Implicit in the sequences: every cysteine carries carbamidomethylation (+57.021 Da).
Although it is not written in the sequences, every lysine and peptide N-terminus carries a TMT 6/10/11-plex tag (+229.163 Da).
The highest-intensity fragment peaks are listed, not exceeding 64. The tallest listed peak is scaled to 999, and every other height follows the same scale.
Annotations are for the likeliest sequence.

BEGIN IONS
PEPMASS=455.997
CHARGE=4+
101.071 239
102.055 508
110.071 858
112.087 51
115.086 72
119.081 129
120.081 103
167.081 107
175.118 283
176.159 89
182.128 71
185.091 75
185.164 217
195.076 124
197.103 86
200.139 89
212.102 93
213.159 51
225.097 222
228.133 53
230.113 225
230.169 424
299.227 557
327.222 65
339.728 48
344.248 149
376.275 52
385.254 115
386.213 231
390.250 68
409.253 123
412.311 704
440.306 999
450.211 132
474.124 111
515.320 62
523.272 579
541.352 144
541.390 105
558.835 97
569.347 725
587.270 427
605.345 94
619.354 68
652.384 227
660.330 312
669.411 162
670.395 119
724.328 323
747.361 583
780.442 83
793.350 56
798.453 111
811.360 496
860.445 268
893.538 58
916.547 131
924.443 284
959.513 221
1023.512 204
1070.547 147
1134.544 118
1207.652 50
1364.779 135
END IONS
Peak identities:
y1 +R	175.12
y3 +M(ox)Q	450.21
y4 +H	587.27
y5 +H	724.33
y6 +S	811.36
y7 +I	924.44
y8 +V	1023.51
b1 +P	327.22
b2 +I	440.31
b3 +E	569.35
b4 +T	670.40
b5 +Q	798.45
y3-64	386.21
y4-64	523.27
y5-64	660.33
y6-64	747.36
y6-18	793.35
y7-64	860.45
y8-64	959.51
y9-17	1134.54
b4-18	652.38
b5-18	780.44
a1	299.23
a2	412.31
a3	541.35
VI-28 internal	185.16
SH-28 internal	197.10
QV-28 internal	200.14
TQ-18 internal	212.10
VI internal	213.16
SH internal	225.10
QV internal	228.13
TQ internal	230.11
imm Q	101.07
imm E	102.06
imm H	110.07
imm R-17	112.09
tag ion	230.17
ID: PIETQVISHHM(ox)QR
Certainty: secure
Explained intensity: 82%; Observed mass: 1819.959 Da; Residues the ladder does not order: M11-Q12

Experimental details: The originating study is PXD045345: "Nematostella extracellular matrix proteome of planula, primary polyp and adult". The material is from Nematostella vectensis. Experimental condition: material: decellularized mesoglea (extracellular matrix). Protein digestion was performed with trypsin. Instrument: Q Exactive.